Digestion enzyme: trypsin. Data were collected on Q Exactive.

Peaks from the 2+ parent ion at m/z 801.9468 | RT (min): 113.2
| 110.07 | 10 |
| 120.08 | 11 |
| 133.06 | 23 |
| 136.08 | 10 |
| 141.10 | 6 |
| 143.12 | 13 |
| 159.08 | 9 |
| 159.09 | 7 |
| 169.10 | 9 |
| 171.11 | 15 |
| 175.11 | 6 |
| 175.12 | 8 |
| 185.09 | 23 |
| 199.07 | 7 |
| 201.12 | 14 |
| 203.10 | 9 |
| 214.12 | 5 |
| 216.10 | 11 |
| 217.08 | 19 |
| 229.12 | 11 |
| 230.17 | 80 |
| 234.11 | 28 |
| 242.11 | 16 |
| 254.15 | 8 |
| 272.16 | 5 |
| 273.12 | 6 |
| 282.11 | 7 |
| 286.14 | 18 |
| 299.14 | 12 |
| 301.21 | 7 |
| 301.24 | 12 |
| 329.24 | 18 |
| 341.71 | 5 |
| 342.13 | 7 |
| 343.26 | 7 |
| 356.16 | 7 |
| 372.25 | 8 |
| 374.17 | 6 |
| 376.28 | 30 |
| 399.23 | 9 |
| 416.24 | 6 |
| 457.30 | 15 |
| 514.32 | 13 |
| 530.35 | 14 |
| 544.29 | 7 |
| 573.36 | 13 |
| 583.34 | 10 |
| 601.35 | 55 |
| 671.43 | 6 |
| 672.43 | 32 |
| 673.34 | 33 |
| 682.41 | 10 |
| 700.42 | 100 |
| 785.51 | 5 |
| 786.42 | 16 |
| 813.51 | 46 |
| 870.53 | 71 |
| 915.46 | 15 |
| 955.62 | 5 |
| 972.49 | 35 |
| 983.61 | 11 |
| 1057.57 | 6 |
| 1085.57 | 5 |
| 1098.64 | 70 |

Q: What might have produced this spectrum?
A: [+229.1629]-VQGSVIGIDLGTTN
Probability: 99%

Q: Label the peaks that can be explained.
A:
| m/z | ion |
|---|---|
| 133.06 | y1 |
| 143.12 | internal IG-CO |
| 159.08 | internal GT |
| 171.11 | internal IG |
| 175.11 | internal TT-CO |
| 185.09 | internal TT-H2O |
| 201.12 | internal ID-CO |
| 203.10 | internal TT |
| 216.10 | y2-H2O |
| 217.08 | y2-NH3 |
| 229.12 | internal ID |
| 230.17 | cleaved tag |
| 234.11 | y2 |
| 254.15 | internal LGT-H2O |
| 272.16 | internal LGT |
| 273.12 | internal QGS |
| 286.14 | internal GID |
| 301.24 | a1 |
| 329.24 | b1 |
| 374.17 | y4-H2O |
| 399.23 | internal IGID |
| 457.30 | b2 |
| 514.32 | b3 |
| 573.36 | a4 |
| 583.34 | b4-H2O |
| 601.35 | b4 |
| 672.43 | a5 |
| 682.41 | b5-H2O |
| 700.42 | b5 |
| 785.51 | a6 |
| 813.51 | b6 |
| 870.53 | b7 |
| 955.62 | a8 |
| 983.61 | b8 |
| 1098.64 | b9 |

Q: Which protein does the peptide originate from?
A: Import motor subunit, mitochondrial (SSC1, P0CS90), residues 28 to 41.

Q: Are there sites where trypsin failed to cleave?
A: Count: 0.

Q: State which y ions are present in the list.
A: y1 and y2.